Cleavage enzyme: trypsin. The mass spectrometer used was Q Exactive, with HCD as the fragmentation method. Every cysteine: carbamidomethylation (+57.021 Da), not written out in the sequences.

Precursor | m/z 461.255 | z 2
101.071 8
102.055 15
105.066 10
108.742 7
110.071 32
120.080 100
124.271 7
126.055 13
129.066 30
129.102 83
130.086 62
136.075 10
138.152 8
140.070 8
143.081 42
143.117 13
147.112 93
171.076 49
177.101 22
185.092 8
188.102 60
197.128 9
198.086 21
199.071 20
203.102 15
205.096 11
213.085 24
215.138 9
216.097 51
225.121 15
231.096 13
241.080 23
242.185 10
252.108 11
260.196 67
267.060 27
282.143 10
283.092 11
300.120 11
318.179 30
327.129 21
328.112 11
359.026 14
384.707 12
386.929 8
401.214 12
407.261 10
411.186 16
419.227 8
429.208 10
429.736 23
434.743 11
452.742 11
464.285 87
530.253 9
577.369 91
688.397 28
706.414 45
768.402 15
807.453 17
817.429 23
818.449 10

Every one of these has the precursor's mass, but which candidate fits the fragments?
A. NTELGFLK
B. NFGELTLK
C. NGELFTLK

The answer is A, NTELGFLK. Matches (b and y ions) = 8 for A, 3 for B and 3 for C.

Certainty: confident
Labelled peaks:
102.055,imm(E)
120.080,imm(F)
129.102,y1-H2O
130.086,y1-NH3
147.112,y1
177.101,internal GF-CO
188.102,a2
198.086,b2-H2O
199.071,b2-NH3
203.102,internal TE-CO
205.096,internal GF
213.085,internal TE-H2O
216.097,b2
231.096,internal TE
242.185,y2-H2O
260.196,y2
318.179,internal LGF
327.129,b3-H2O
328.112,b3-NH3
407.261,y3
452.742,precursor-NH3++
464.285,y4
577.369,y5
688.397,y6-H2O
706.414,y6
807.453,y7